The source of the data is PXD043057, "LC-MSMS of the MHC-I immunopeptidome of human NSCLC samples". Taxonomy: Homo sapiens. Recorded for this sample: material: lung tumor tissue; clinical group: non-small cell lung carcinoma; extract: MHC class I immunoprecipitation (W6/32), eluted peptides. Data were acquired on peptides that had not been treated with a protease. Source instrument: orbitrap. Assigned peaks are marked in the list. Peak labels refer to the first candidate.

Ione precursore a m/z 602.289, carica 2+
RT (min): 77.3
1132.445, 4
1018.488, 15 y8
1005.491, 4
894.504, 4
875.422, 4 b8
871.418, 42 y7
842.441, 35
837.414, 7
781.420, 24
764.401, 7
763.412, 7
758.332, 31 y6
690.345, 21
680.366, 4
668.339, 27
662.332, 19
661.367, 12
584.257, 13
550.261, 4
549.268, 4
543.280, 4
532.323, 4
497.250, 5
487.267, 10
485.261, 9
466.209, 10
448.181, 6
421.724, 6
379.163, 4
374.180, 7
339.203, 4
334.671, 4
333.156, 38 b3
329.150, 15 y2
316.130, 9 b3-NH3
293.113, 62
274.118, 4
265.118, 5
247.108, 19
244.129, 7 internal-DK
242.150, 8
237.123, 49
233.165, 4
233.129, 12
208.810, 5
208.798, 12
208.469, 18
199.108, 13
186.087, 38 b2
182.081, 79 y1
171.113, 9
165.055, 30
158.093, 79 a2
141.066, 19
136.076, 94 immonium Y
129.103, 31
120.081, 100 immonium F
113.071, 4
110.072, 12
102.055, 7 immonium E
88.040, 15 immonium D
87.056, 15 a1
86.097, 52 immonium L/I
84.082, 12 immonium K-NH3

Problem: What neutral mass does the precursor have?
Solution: The neutral mass is 1202.563 Da, from (m/z − 1.00728) × 2.

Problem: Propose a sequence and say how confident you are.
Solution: NAFLDKGEFY
Estimated confidence: 99%